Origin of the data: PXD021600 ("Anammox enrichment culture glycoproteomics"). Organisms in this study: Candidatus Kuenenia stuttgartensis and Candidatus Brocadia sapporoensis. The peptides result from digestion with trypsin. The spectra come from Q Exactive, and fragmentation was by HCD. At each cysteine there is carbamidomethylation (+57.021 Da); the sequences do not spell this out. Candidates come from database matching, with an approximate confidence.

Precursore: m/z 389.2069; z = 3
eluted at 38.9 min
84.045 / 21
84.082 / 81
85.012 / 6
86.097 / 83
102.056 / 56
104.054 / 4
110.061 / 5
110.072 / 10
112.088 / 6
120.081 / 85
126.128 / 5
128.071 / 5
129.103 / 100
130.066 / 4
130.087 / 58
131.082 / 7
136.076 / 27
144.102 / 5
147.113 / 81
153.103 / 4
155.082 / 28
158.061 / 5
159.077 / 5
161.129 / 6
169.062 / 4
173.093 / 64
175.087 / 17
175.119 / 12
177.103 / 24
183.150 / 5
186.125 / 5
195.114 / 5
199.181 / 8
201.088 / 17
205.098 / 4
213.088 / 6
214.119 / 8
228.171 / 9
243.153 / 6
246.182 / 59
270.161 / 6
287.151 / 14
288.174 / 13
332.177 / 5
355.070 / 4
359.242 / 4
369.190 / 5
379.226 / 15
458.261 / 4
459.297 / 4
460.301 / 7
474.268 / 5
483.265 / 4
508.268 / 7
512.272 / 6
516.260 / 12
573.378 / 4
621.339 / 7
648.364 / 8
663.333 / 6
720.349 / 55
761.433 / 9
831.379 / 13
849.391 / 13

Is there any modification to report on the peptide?
The answer is no.

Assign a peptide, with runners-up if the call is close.
#1 AEGFFRPDVK - very strong

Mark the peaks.
147.113 is y1; 246.182 is y2; 458.261 is y4; 761.433 is y6; 483.265 is y8^2+; 201.088 is b2; 129.103 is y1-H2O; 130.087 is y1-NH3; 228.171 is y2-H2O; 173.093 is a2; 369.190 is int(RPD); 508.268 is int(GFFR); 516.260 is int(FRPD); 84.045 is imm(E-H2O); 84.082 is imm(K-NH3); 102.056 is imm(E); 112.088 is imm(R-NH3); 120.081 is imm(F)

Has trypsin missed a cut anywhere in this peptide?
The peptide contains none.

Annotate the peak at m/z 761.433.
At m/z 761.433 the ion is y6, which denotes the last 6 residues (FRPDVK), charge 1+.